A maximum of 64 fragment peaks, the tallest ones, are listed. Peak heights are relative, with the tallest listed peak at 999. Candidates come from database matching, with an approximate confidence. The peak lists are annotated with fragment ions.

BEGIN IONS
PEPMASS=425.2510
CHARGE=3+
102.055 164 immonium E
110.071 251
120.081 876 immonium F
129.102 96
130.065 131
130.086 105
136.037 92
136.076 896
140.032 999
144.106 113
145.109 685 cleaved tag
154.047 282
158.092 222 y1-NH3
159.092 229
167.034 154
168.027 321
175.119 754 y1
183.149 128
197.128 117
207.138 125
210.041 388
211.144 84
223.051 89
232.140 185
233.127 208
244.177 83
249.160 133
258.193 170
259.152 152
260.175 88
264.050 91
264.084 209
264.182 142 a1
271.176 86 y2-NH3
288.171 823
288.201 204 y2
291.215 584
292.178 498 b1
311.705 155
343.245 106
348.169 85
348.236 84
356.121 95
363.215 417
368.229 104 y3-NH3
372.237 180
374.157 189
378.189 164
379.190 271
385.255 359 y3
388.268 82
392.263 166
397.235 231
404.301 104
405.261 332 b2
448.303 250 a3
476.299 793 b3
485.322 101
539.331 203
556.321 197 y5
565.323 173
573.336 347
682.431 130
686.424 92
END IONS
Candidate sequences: {"[+144.1021]-FLALEGNPLR": "99%"}
Chemical formula: C56[13C]3H96N15[15N]O15
Calculated monoisotopic mass: 1272.7312 Da
Mass error: -0.0 ppm
Matched intensity: 35%
Protein match: Leucine-rich repeat-containing protein 40 (Lrrc40, Q9CRC8)
Protein positions: 338-347
Taxon: Mus musculus
Precursor neutral mass: 1272.731 Da

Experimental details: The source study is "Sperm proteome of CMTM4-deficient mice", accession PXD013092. Species of origin: Mus musculus. Conditions of this sample: material: sperm; itraq mix: Cmtm4 knockout and wild type. The digest was prepared with trypsin. Acquired on Q Exactive.